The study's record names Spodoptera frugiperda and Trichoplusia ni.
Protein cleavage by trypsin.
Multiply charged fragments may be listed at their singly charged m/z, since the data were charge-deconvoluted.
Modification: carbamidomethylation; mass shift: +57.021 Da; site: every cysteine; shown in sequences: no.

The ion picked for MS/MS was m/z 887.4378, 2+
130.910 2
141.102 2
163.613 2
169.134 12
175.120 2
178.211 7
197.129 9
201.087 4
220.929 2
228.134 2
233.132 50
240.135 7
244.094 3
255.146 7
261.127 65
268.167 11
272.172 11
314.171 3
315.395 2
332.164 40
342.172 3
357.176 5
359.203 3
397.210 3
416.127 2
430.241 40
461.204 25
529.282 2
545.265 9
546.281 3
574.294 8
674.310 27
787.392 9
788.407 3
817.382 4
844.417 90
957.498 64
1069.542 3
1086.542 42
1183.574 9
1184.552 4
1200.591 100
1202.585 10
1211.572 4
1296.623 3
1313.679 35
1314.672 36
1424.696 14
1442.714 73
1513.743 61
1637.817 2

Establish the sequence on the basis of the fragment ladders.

Precursor m/z 887.4378 at 2+ works out to 1772.861 Da neutral mass.

Start at 19.018 (water plus a proton) and follow the y series from the C-terminus:
y1 175.120: +156.102 = R
y2 272.172: +97.052 = P
y3 359.203: +87.031 = S
y4 430.241: +71.038 = A
y5 545.265: +115.024 = D
y6 674.310: +129.045 = E
y7 787.392: +113.082 = L/I
y8 844.417: +57.025 = G
y9 957.498: +113.081 = L/I
y10 1086.542: +129.044 = E
y11 1200.591: +114.049 = N
y12 1313.679: +113.088 = L/I
y13 1442.714: +129.035 = E
y14 1513.743: +71.029 = A
From the last y ion to the whole peptide (MH+): 260.13 = a gap (could be L/I + M(+15.99), or P + Y, in either order)

The b series goes from the N-terminus, and its starting value is a proton (1.007):
b2 261.127: +260.120 = a gap (could be L/I + M(+15.99), or P + Y, in either order)
b3 332.164: +71.037 = A
b4 461.204: +129.040 = E
b5 574.294: +113.090 = L/I
b7 817.382: +243.088 = a gap (could be D + Q, or E + N, or G + W, in either order)

Combined: <260.120>AELNELGLEDASPR. These steps give only the mass of each gap. Any L could be I.

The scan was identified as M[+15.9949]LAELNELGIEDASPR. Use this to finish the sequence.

M[+15.9949]L weighs 260.119, for the gap of 260.120.
Total: 1772.861 Da calculated, 1772.861 Da from the precursor.

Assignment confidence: 0.99
Identified fragments:
y11 1200.591
y8 844.417
y13 1442.714
b2 261.127
y9 957.498
y14 1513.743
a2 233.132
y10 1086.542
y4 430.241
b3 332.164
y12 M+1 1314.672
y12 1313.679
y6 674.310
b4 461.204
y13-H2O 1424.696
b3-CH4SO 268.167
y2 272.172
b2-CH4SO 197.129
y7 787.392
y11-NH3 1183.574
y5 545.265
b5 574.294
y2-NH3 255.146
internal-ELN 357.176
b7 817.382
internal-AE 201.087
y3 359.203
internal-LAE 314.171
b4-CH4SO 397.210
internal-NE 244.094
y12-NH3 1296.623
y3-NH3 342.172
y1 175.120
internal-LN 228.134